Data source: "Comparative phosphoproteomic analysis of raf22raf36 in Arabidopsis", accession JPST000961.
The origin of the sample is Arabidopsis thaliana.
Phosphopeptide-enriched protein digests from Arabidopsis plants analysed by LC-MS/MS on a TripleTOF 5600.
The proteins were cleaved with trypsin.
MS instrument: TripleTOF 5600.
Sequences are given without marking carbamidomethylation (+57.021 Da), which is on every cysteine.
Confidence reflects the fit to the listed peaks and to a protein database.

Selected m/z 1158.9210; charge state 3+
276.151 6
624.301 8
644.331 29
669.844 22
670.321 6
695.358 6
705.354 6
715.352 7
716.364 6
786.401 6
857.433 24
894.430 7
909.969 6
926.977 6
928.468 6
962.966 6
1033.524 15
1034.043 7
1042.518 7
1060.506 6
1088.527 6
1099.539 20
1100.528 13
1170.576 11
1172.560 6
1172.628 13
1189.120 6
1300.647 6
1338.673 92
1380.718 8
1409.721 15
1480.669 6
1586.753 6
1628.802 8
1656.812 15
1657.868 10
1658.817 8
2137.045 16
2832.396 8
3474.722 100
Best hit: RNVTDLIM(+15.99)NVGAGGGGGAPVAAAAPAAGGGAAAAPAAEEK, 90%
Modified residues: oxidation on M8; Monoisotopic mass: 3473.7321 Da; Precursor error: +2.6 ppm; Explained intensity: 78%; Protein: Large ribosomal subunit protein P1w (RPP1A, Q8LCW9); Neutral mass: 3473.741 Da; Order not shown by the fragments: R1-V10, G11-A12, G13-A18, P19-V20, P25-A26, P35-E38, E39-K40
Matched peaks: [(276.151, "y2"), (644.331, "y6"), (669.844, "y16++"), (705.354, "y17++"), (715.352, "y7"), (786.401, "y8"), (857.433, "y9"), (909.969, "y22++"), (926.977, "b20++"), (928.468, "y10"), (1033.524, "b23++"), (1042.518, "y12"), (1099.539, "y13"), (1170.576, "y14"), (1172.628, "b10"), (1300.647, "b12"), (1338.673, "y16"), (1380.718, "b33++"), (1409.721, "y17"), (1656.812, "b18"), (2137.045, "b24"), (3474.722, "p")]